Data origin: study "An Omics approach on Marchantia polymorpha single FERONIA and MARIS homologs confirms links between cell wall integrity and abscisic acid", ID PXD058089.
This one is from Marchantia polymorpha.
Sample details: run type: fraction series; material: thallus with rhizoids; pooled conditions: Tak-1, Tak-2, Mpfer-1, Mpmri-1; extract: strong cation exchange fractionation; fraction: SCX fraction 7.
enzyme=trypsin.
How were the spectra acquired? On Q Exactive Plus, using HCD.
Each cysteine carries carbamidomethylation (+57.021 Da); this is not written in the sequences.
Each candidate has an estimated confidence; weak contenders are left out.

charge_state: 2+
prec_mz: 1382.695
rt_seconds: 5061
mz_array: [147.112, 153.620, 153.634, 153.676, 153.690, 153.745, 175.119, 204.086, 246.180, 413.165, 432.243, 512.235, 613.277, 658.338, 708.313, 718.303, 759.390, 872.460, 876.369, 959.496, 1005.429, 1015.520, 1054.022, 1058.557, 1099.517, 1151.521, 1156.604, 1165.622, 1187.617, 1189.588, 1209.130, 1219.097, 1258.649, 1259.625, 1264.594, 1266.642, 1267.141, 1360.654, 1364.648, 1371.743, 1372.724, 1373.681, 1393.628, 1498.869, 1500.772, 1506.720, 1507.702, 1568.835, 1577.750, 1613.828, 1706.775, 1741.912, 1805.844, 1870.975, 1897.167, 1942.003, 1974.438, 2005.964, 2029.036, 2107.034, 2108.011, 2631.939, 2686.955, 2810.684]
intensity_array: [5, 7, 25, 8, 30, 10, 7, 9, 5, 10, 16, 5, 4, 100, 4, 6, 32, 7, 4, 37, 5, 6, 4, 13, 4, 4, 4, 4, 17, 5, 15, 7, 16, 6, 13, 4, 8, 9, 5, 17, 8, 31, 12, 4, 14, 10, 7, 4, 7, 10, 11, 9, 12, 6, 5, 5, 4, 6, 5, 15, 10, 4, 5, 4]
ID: TMDSTSLSAEKLELAEVSLTPEGEVK, 99%
Molecular formula: C117H198N28O46S; Calculated mass: 2763.3736 Da; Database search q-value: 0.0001; Protein match: Proteasome subunit alpha type (AXG93_3163s1050, A0A176VQG1); Residues whose order the peaks leave open: T1-M2, T5-L7, E10-K11, P21-E22, G23-E24
Annotated peaks: 658.338 y6 | 959.496 y9 | 759.390 y7 | 1373.681 precursor-18^2+ | 1371.743 y13 | 1187.617 y11 | 1258.649 y12 | 432.243 y4 | 2107.034 b20 | 1209.130 y23^2+ | 1500.772 y14 | 1264.594 b12 | 1058.557 y10 | 1805.844 b17 | 1393.628 b13 | 1706.775 b16 | 1506.720 b14 | 413.165 int(PEGE) | 1613.828 y15 | 1267.141 y24^2+ 13C | 872.460 y8 | 1577.750 b15 | 1870.975 y17 | 718.303 b7-18 | 2005.964 b19 | 2029.036 y19 | 1942.003 y18 | 147.112 y1 | 246.180 y2 | 1005.429 b10-18 | 512.235 int(PEGEV) | 1165.622 y22^2+ | 876.369 b9-18 | 1156.604 y22-18^2+ | 1266.642 y24^2+ | 1054.022 b20^2+ | 1151.521 b11